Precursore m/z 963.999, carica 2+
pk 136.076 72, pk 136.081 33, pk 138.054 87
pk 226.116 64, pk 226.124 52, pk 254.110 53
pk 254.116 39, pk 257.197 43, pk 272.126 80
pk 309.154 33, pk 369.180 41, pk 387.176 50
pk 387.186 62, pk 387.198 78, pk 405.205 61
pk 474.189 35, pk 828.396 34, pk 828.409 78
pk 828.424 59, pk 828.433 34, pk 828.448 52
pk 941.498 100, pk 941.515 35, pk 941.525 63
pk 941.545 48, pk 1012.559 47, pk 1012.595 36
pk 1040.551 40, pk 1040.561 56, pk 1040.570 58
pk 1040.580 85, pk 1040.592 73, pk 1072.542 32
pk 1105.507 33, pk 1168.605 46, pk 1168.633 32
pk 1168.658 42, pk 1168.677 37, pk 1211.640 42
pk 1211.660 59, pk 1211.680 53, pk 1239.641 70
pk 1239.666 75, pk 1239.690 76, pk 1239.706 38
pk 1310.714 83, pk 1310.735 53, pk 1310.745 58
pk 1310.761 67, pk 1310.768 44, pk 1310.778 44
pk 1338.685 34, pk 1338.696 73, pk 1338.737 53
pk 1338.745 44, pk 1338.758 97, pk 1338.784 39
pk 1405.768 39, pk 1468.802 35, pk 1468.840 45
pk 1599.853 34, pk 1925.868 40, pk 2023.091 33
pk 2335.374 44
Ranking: {"NVERLSELVQAVSDPSSP": "90%"}
Calculated monoisotopic mass: 1925.9694 Da; Explained intensity: 18%; Cleavages seen: 7 of 17; From protein: Tripeptidyl-peptidase 1 (TPP1, O14773); Measured neutral mass: 1925.983 Da; Residues the ladder does not order: N1-E7, S13-D14, P15-P18
Peak annotations:
pk 136.076 72 unassigned, pk 136.081 33 unassigned, pk 138.054 87 unassigned
pk 226.116 64 unassigned, pk 226.124 52 unassigned, pk 254.110 53 unassigned
pk 254.116 39 unassigned, pk 257.197 43 unassigned, pk 272.126 80 y_3-H2O
pk 309.154 33 unassigned, pk 369.180 41 y_4-H2O, pk 387.176 50 unassigned
pk 387.186 62 y_4, pk 387.198 78 unassigned, pk 405.205 61 unassigned
pk 474.189 35 unassigned, pk 828.396 34 unassigned, pk 828.409 78 unassigned
pk 828.424 59 b_7, pk 828.433 34 unassigned, pk 828.448 52 unassigned
pk 941.498 100 b_8, pk 941.515 35 unassigned, pk 941.525 63 unassigned
pk 941.545 48 unassigned, pk 1012.559 47 unassigned, pk 1012.595 36 unassigned
pk 1040.551 40 unassigned, pk 1040.561 56 unassigned, pk 1040.570 58 b_9
pk 1040.580 85 unassigned, pk 1040.592 73 unassigned, pk 1072.542 32 unassigned
pk 1105.507 33 unassigned, pk 1168.605 46 unassigned, pk 1168.633 32 b_10
pk 1168.658 42 unassigned, pk 1168.677 37 unassigned, pk 1211.640 42 unassigned
pk 1211.660 59 unassigned, pk 1211.680 53 unassigned, pk 1239.641 70 unassigned
pk 1239.666 75 b_11, pk 1239.690 76 unassigned, pk 1239.706 38 unassigned
pk 1310.714 83 unassigned, pk 1310.735 53 a_12, pk 1310.745 58 unassigned
pk 1310.761 67 unassigned, pk 1310.768 44 unassigned, pk 1310.778 44 unassigned
pk 1338.685 34 unassigned, pk 1338.696 73 unassigned, pk 1338.737 53 b_12
pk 1338.745 44 unassigned, pk 1338.758 97 unassigned, pk 1338.784 39 unassigned
pk 1405.768 39 unassigned, pk 1468.802 35 unassigned, pk 1468.840 45 unassigned
pk 1599.853 34 unassigned, pk 1925.868 40 unassigned, pk 2023.091 33 unassigned
pk 2335.374 44 unassigned

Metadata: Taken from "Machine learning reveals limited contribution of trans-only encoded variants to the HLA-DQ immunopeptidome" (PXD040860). Species sampled: Homo sapiens. Recorded for this sample: run type: fraction series; strain: IHW09090; material: HLA-homozygous B lymphoblastoid cells; medium: RPMI with 15% fetal bovine serum and sodium pyruvate; extract: HLA-DQ-bound peptides (SPVL3 antibody affinity eluate); fraction: RP-HPLC fraction 24. These are peptides measured without any protease digest. Mass spectrometer: TripleTOF 5600.